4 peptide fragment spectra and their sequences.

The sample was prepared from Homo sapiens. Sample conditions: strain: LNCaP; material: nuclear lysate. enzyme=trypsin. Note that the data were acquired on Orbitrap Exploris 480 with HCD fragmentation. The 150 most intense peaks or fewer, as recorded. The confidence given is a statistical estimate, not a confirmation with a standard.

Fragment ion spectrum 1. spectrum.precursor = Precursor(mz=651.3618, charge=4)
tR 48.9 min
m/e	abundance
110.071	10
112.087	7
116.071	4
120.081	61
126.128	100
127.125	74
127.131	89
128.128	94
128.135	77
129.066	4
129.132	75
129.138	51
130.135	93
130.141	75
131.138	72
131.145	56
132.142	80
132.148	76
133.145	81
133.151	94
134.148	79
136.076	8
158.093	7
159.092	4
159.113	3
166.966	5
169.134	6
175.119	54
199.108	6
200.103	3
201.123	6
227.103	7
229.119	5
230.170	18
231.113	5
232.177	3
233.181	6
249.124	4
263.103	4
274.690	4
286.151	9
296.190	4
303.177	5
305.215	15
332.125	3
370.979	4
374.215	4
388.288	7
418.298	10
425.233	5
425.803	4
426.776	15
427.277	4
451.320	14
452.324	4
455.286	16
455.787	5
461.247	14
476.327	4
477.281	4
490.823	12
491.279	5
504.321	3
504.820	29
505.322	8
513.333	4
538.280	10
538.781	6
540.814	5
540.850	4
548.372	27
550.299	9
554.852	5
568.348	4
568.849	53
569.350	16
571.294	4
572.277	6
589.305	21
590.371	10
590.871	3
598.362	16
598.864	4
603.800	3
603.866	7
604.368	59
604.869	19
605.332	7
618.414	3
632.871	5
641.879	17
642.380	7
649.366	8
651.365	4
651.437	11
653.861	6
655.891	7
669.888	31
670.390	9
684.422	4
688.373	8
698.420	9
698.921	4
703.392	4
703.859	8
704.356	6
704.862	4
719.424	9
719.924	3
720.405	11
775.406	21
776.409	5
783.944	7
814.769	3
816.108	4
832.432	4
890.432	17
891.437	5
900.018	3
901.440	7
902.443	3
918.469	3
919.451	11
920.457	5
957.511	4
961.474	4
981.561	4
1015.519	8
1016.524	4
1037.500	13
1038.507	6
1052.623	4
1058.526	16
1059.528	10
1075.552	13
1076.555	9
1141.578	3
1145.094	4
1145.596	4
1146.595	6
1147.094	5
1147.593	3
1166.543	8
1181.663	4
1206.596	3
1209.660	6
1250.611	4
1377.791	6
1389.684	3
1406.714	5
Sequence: (tmtpro)-K(tmtpro)NGVQAMVEFDSVQSAQR (fairly high, 90%); else (tmtpro)-LK(tmtpro)TEDSLMPEEEFLRR isolated at M+1 (very low, 5%)
Peak annotations (top candidate): [(175.119, "y1"), (303.177, "y2"), (374.215, "y3"), (461.247, "y4"), (589.305, "y5"), (688.373, "y6"), (775.406, "y7"), (890.432, "y8"), (1037.500, "y9"), (1166.543, "y10"), (158.093, "y1-NH3"), (286.151, "y2-NH3"), (571.294, "y5-H2O"), (572.277, "y5-NH3"), (112.087, "immonium R-NH3"), (120.081, "immonium F"), (305.215, "tag ion"), (126.128, "reporter ion"), (127.125, "reporter ion"), (127.131, "reporter ion"), (128.128, "reporter ion"), (128.135, "reporter ion"), (129.132, "reporter ion"), (129.138, "reporter ion"), (130.135, "reporter ion"), (130.141, "reporter ion"), (131.138, "reporter ion"), (131.145, "reporter ion"), (132.142, "reporter ion"), (132.148, "reporter ion"), (133.145, "reporter ion"), (133.151, "reporter ion"), (134.148, "reporter ion"), (776.409, "y7 isotope"), (891.437, "y8 isotope"), (1038.507, "y9 isotope")]

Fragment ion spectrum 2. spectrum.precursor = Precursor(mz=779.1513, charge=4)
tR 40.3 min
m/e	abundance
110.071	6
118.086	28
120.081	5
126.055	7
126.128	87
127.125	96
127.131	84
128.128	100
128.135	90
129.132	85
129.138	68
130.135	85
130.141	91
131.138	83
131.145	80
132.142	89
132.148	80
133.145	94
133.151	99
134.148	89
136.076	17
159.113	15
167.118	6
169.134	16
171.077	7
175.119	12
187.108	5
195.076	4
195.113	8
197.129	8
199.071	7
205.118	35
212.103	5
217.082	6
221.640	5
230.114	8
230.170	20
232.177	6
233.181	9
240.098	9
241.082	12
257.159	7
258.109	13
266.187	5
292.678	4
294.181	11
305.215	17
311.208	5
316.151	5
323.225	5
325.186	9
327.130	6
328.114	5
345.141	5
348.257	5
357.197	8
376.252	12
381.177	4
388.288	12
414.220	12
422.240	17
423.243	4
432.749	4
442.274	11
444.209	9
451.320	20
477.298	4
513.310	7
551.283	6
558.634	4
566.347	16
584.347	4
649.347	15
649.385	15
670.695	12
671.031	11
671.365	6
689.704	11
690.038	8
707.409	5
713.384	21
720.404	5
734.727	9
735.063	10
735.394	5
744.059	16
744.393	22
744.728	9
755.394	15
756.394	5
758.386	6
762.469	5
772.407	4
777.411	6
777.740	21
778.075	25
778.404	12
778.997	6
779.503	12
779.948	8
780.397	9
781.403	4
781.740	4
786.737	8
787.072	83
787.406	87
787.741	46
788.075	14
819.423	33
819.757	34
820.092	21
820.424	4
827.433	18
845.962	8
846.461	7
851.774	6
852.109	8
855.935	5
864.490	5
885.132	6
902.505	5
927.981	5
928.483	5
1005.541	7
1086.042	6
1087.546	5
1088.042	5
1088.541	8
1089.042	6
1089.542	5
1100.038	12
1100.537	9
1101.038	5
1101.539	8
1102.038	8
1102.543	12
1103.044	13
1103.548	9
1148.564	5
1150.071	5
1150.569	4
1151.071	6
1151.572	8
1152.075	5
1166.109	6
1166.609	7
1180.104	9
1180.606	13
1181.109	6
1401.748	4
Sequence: (tmtpro)-ATGDETGAK(tmtpro)VERADGYEPPVQESV (high, 99%)
Peak annotations: [(118.086, "y1"), (205.118, "y2"), (755.394, "y7"), (376.252, "b1"), (477.298, "b2"), (649.347, "b4"), (720.404, "b9++"), (1005.541, "b14++"), (670.695, "b14+++"), (689.704, "b15+++"), (744.059, "b16+++"), (1180.104, "b17++"), (787.072, "b17+++"), (819.423, "b18+++"), (851.774, "b19+++"), (187.108, "y2-H2O"), (316.151, "y3-H2O"), (444.209, "y4-H2O"), (348.257, "a1"), (212.103, "internal-TGA-H2O"), (230.114, "internal-TGA"), (294.181, "internal-PPV"), (325.186, "internal-PVQ"), (327.130, "internal-QES-H2O"), (345.141, "internal-QES"), (422.240, "internal-PPVQ"), (551.283, "internal-PPVQE"), (136.076, "immonium Y"), (305.215, "tag ion"), (126.128, "reporter ion"), (127.125, "reporter ion"), (127.131, "reporter ion"), (128.128, "reporter ion"), (128.135, "reporter ion"), (129.132, "reporter ion"), (129.138, "reporter ion"), (130.135, "reporter ion"), (130.141, "reporter ion"), (131.138, "reporter ion"), (131.145, "reporter ion"), (132.142, "reporter ion"), (132.148, "reporter ion"), (133.145, "reporter ion"), (133.151, "reporter ion"), (134.148, "reporter ion"), (423.243, "internal-PPVQ isotope"), (671.031, "b14+++ isotope"), (671.365, "b14+++ 2nd isotope"), (690.038, "b15+++ isotope"), (744.393, "b16+++ isotope"), (744.728, "b16+++ 2nd isotope"), (756.394, "y7 isotope"), (787.406, "b17+++ isotope"), (787.741, "b17+++ 2nd isotope"), (788.075, "b17+++ 3rd isotope"), (819.757, "b18+++ isotope"), (820.092, "b18+++ 2nd isotope"), (820.424, "b18+++ 3rd isotope"), (852.109, "b19+++ isotope"), (1180.606, "b17++ isotope"), (1181.109, "b17++ 2nd isotope")]

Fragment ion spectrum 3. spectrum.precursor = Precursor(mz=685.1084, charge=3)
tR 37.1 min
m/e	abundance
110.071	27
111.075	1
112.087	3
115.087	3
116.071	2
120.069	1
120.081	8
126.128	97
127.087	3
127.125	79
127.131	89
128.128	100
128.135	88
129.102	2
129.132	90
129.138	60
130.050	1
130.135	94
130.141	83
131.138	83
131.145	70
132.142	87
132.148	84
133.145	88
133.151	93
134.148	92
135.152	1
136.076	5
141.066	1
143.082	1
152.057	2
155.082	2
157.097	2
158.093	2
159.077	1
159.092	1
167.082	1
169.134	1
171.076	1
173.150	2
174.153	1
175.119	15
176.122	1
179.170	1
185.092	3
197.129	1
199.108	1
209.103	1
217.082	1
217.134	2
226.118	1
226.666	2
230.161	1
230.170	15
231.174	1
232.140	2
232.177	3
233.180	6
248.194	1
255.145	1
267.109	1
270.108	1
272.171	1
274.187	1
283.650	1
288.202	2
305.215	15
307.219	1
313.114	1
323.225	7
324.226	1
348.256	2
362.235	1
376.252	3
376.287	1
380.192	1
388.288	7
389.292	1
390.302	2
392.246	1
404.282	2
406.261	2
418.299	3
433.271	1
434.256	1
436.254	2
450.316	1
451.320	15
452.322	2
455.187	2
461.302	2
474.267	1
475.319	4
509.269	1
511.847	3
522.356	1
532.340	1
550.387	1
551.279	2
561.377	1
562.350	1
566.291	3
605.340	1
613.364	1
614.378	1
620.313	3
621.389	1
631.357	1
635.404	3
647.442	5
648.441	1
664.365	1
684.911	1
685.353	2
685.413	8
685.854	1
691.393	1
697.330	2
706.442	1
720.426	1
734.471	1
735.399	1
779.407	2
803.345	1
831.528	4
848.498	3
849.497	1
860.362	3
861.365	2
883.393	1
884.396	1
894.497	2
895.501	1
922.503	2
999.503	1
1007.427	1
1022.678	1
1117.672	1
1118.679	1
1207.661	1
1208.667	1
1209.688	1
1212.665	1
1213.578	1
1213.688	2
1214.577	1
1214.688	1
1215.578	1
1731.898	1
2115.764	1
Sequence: (tmtpro)-LK(tmtpro)ATVTPSPVK(tmtpro) (fairly high, 90%)
Peak annotations: [(451.320, "y1"), (550.387, "y2"), (647.442, "y3"), (734.471, "y4"), (831.528, "y5"), (418.299, "b1"), (1022.678, "b4"), (511.847, "b4++"), (561.377, "b5++"), (390.302, "a1"), (305.215, "tag ion"), (126.128, "reporter ion"), (127.125, "reporter ion"), (127.131, "reporter ion"), (128.128, "reporter ion"), (128.135, "reporter ion"), (129.132, "reporter ion"), (129.138, "reporter ion"), (130.135, "reporter ion"), (130.141, "reporter ion"), (131.138, "reporter ion"), (131.145, "reporter ion"), (132.142, "reporter ion"), (132.148, "reporter ion"), (133.145, "reporter ion"), (133.151, "reporter ion"), (134.148, "reporter ion"), (135.152, "reporter ion"), (452.322, "y1 isotope"), (648.441, "y3 isotope")]

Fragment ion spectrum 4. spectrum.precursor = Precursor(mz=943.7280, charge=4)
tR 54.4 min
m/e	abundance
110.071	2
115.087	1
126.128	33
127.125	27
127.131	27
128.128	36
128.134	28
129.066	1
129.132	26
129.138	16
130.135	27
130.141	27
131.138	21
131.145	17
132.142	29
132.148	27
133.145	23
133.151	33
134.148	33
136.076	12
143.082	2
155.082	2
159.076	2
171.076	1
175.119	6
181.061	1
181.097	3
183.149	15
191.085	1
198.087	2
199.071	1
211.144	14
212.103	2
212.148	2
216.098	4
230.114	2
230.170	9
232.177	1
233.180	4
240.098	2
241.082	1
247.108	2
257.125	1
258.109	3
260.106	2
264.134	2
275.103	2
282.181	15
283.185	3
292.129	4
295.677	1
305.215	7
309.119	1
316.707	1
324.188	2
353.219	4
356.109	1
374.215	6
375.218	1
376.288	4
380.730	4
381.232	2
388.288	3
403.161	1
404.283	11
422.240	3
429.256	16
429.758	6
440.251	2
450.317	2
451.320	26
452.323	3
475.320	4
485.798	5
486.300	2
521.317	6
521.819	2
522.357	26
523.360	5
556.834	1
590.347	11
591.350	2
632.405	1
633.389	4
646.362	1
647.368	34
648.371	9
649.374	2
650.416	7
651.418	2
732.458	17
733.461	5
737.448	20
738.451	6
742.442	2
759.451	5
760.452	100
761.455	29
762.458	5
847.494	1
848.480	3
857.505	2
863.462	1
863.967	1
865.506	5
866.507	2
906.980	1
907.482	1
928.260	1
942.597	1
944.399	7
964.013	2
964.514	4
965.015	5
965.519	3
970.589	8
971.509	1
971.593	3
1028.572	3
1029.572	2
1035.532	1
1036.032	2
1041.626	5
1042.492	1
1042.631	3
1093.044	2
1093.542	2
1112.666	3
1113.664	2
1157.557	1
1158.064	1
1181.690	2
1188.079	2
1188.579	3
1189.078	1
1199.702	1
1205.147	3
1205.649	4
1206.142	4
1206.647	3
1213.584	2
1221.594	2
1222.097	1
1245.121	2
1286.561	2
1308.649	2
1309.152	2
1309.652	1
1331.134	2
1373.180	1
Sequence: (tmtpro)-VADGLPLAASMQEDEQSGRDLQQYQSQAK(tmtpro) (high, 99%)
Peak annotations: [(451.320, "y1"), (522.357, "y2"), (650.416, "y3"), (737.448, "y4"), (865.506, "y5"), (1028.572, "y6"), (863.462, "y12++"), (906.980, "y13++"), (1035.532, "y15++"), (1093.044, "y16++"), (1157.557, "y17++"), (1221.594, "y18++"), (404.283, "b1"), (475.320, "b2"), (590.347, "b3"), (647.368, "b4"), (760.452, "b5"), (857.505, "b6"), (970.589, "b7"), (1041.626, "b8"), (1112.666, "b9"), (1199.702, "b10"), (1188.079, "b20++"), (1308.649, "b22++"), (632.405, "y3-H2O"), (633.389, "y3-NH3"), (847.494, "y5-H2O"), (848.480, "y5-NH3"), (742.442, "b5-H2O"), (1181.690, "b10-H2O"), (376.288, "a1"), (732.458, "a5"), (942.597, "a7"), (115.087, "internal-AA-CO"), (143.082, "internal-AA"), (159.076, "internal-AS"), (183.149, "internal-LP-CO"), (198.087, "internal-QS-H2O"), (211.144, "internal-LP"), (212.103, "internal-AAS-H2O"), (216.098, "internal-QS"), (230.114, "internal-AAS"), (240.098, "internal-QE-H2O"), (257.125, "internal-QQ"), (258.109, "internal-QE"), (260.106, "internal-MQ"), (264.134, "internal-QY-CO"), (282.181, "internal-PLA"), (292.129, "internal-QY"), (353.219, "internal-PLAA"), (440.251, "internal-PLAAS"), (136.076, "immonium Y"), (305.215, "tag ion"), (126.128, "reporter ion"), (127.125, "reporter ion"), (127.131, "reporter ion"), (128.128, "reporter ion"), (128.134, "reporter ion"), (129.132, "reporter ion"), (129.138, "reporter ion"), (130.135, "reporter ion"), (130.141, "reporter ion"), (131.138, "reporter ion"), (131.145, "reporter ion"), (132.142, "reporter ion"), (132.148, "reporter ion"), (133.145, "reporter ion"), (133.151, "reporter ion"), (134.148, "reporter ion"), (212.148, "internal-LP isotope"), (283.185, "internal-PLA isotope"), (452.323, "y1 isotope"), (523.360, "y2 isotope"), (591.350, "b3 isotope"), (648.371, "b4 isotope"), (649.374, "b4 2nd isotope"), (651.418, "y3 isotope"), (733.461, "a5 isotope"), (738.451, "y4 isotope"), (761.455, "b5 isotope"), (762.458, "b5 2nd isotope"), (863.967, "y12++ isotope"), (866.507, "y5 isotope"), (907.482, "y13++ isotope"), (971.593, "b7 isotope"), (1029.572, "y6 isotope"), (1036.032, "y15++ isotope"), (1042.631, "b8 isotope"), (1093.542, "y16++ isotope"), (1113.664, "b9 isotope"), (1158.064, "y17++ isotope"), (1188.579, "b20++ isotope"), (1189.078, "b20++ 2nd isotope"), (1222.097, "y18++ isotope"), (1309.152, "b22++ isotope"), (1309.652, "b22++ 2nd isotope")]